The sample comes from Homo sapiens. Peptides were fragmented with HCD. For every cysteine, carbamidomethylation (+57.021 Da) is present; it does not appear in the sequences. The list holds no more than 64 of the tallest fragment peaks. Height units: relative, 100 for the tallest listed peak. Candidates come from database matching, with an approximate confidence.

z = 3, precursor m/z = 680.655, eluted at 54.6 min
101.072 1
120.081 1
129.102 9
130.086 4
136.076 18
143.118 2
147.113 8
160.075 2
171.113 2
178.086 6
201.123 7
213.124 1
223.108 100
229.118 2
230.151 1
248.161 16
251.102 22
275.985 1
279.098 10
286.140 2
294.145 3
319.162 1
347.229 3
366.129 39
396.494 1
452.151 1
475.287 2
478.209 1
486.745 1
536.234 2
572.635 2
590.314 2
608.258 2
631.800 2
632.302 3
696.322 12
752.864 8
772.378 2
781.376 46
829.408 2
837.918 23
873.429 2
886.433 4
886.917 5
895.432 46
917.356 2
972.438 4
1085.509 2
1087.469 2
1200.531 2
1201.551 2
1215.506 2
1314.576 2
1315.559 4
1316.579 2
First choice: SYDLGIENRDATN[+0.9840]DQVTK
Match probability: 55%
Alternative assignments: SYDLGIEN[+0.9840]RDATNDQVTK [45%]
Protein: Isocitrate dehydrogenase [NADP] cytoplasmic (IDH1, O75874)
Protein positions: 41-58
Organism: Homo sapiens
Precursor neutral mass: 2038.943 Da
Peak labels for the leading candidate: Imm-Q at 101.072, y(1)-18 at 129.102, y(1)-17 at 130.086, Imm-Y at 136.076, int(LG-28) at 143.118, y(1) at 147.113, int(LG) at 171.113, int(VT) at 201.123, a(2) at 223.108, int(DL) at 229.118, y(2)-18 at 230.151, y(2) at 248.161, b(2) at 251.102, int(YD) at 279.098, int(DLG) at 286.140, y(3) at 347.229, b(3) at 366.129, y(4) at 475.287, b(5) at 536.234, y(5) at 590.314, y(11)(2+) at 631.800, y(11)(2+)+i at 632.302, y(12)(2+) at 696.322, y(13)(2+) at 752.864, y(14)(2+) at 781.376, y(15)-17(2+) at 829.408, y(15)(2+) at 837.918, y(16)-18(2+) at 886.433, y(16)-17(2+) at 886.917, y(16)(2+) at 895.432